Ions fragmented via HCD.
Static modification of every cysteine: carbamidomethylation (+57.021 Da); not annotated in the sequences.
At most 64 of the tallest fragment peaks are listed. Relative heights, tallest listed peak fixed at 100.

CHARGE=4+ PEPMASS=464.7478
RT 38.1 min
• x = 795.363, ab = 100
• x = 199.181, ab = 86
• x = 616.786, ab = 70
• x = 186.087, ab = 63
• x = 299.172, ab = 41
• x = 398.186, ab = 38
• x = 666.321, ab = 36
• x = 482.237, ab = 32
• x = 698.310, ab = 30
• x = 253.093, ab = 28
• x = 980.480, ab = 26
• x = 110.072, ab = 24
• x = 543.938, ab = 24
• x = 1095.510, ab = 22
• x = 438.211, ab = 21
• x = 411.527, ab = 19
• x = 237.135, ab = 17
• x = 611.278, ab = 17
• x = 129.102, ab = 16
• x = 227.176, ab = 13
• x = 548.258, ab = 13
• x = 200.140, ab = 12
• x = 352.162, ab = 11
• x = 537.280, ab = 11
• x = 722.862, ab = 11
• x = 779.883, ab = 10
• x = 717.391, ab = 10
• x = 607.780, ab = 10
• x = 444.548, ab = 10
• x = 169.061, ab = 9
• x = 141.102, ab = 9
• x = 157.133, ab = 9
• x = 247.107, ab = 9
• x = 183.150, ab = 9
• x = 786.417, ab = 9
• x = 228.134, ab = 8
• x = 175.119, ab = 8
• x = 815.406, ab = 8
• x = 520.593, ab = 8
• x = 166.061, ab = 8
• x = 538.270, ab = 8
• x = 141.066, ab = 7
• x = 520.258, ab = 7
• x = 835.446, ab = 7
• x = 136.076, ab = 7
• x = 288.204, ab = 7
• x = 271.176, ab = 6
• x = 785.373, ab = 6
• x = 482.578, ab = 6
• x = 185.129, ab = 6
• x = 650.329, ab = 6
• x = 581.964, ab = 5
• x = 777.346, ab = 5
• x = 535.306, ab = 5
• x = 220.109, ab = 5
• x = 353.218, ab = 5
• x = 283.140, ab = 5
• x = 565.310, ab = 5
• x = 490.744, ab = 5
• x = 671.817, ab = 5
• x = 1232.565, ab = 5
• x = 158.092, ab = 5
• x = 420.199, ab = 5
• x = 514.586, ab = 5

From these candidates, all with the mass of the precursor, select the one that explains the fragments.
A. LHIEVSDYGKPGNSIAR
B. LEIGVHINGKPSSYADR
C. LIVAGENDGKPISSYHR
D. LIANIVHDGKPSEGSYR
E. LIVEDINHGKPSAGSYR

LIANIVHDGKPSEGSYR, labeled D. Tally of matched b and y ions: 1 for A, 7 for B, 4 for C, 21 for D and 5 for E.

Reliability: secure, 99%
Fragment annotation: 110.07 -> imm(H); 136.08 -> imm(Y); 157.13 -> internal IA-CO; 158.09 -> y1-NH3; 175.12 -> y1; 185.13 -> internal IA; 186.09 -> internal AN; 199.18 -> a2; 200.14 -> internal NI-CO; 227.18 -> b2; 228.13 -> internal NI; 237.14 -> internal VH; 253.09 -> internal HD; 299.17 -> internal IAN; 352.16 -> internal VHD; 398.19 -> y7++; 411.53 -> y11+++; 438.21 -> internal HDGK; 444.55 -> y12+++; 482.24 -> y4; 490.74 -> y9++; 520.26 -> y14+++; 520.59 -> y14+++ 13C; 543.94 -> y15+++; 548.26 -> y10++; 607.78 -> y11-H2O++; 611.28 -> y5; 616.79 -> y11++; 666.32 -> y12++; 698.31 -> y6; 722.86 -> y13++; 777.35 -> y7-H2O; 779.88 -> y14++; 795.36 -> y7; 815.41 -> y15++; 980.48 -> y9; 1095.51 -> y10; 1232.57 -> y11